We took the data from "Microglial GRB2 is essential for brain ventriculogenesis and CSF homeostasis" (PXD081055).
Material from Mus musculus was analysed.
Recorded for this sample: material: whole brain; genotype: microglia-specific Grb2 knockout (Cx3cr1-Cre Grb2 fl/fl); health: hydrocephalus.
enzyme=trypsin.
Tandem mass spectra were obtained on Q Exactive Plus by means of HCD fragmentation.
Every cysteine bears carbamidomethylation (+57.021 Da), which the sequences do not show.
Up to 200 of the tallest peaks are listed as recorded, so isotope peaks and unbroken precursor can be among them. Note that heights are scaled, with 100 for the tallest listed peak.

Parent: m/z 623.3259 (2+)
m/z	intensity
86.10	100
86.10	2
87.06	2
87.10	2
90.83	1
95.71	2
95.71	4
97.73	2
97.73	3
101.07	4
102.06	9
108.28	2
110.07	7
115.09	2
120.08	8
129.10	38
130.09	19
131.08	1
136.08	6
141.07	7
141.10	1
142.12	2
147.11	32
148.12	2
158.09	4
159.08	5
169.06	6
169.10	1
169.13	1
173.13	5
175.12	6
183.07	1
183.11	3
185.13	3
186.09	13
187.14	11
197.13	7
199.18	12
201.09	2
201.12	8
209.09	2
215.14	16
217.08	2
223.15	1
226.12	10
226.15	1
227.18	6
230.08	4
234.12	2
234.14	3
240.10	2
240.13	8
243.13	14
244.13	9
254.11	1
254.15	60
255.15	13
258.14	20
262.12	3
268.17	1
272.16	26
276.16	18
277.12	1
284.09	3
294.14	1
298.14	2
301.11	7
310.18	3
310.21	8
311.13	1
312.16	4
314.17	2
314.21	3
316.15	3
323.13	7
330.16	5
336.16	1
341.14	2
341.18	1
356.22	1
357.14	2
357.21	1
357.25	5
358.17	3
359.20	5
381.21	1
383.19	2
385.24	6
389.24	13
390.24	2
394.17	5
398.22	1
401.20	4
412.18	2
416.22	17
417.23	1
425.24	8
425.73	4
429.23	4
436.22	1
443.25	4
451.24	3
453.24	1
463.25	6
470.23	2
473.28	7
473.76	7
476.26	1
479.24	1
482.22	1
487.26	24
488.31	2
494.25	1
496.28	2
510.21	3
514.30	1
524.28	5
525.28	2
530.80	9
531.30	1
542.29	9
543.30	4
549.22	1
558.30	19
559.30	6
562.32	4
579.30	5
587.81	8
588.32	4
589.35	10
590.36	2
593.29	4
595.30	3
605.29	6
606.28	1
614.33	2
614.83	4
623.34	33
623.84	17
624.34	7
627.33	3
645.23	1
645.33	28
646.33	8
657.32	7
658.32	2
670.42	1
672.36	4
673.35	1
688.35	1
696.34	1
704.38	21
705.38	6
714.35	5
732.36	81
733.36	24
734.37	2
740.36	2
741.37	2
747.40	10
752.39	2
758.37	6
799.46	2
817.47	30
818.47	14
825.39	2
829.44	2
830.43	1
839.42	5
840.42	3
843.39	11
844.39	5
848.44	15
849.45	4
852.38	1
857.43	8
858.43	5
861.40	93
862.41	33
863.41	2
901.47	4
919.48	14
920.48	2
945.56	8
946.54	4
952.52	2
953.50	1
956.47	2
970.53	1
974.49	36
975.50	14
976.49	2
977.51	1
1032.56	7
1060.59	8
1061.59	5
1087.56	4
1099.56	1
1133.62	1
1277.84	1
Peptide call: ASLLESSAAGSPR - confident, 99%
Modified residues: none; Calculated monoisotopic mass: 1244.6361 Da; Mass error: +0.9 ppm; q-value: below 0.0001; Protein: A-kinase anchor protein 5 (Akap5, D3YVF0); Protein's organism: Mus musculus; Measured neutral mass: 1244.637 Da; Residues whose order the peaks leave open: A1-S2, S11-P12
What each peak is: 175.12 y1 +R, 359.20 y3 +SP, 416.22 y4 +G, 487.26 y5 +A, 558.30 y6 +A, 645.33 y7 +S, 732.36 y8 +S, 861.40 y9 +E, 159.08 b2 +AS, 272.16 b3 +L, 385.24 b4 +L, 688.35 b7 +ESS, 830.43 b9 +AA, 158.09 y1-NH3, 255.15 y2-NH3, 398.22 y4-H2O, 714.35 y8-H2O, 358.17 y8-NH3²⁺, 843.39 y9-H2O, 479.24 y10-NH3²⁺, 141.07 b2-H2O, 254.15 b3-H2O, 496.28 b5-H2O, 956.47 b11-H2O, 131.08 a2, 357.25 a4, 173.13 internal SL-CO, 183.11 internal SL-H2O, 199.18 internal LL-CO, 201.12 internal SL, 215.14 internal LE-CO, 217.08 internal ES, 227.18 internal LL, 243.13 internal LE, 312.16 internal LES-H2O, 314.21 internal SLL, 330.16 internal LES, 443.25 internal SLLE, 86.10 imm L/I, 102.06 imm E, 87.10 imm L/I isotope, 417.23 y4 isotope, 559.30 y6 isotope, 646.33 y7 isotope, 733.36 y8 isotope, 734.37 y8 2nd isotope, 844.39 y9-H2O isotope, 862.41 y9 isotope, 863.41 y9 2nd isotope
Probable second peptide in the scan: ANDKLDTVLEK, 2+, precursor 623.34. Ions: 147.11 y1, 186.09 b2, 276.16 y2, 301.11 b3, 389.24 y3, 488.31 y4, 542.29 b5, 589.35 y5, 657.32 b6, 704.38 y6, 758.37 b7, 817.47 y7, 857.43 b8, 945.56 y8, 1060.59 y9, 1099.56 b10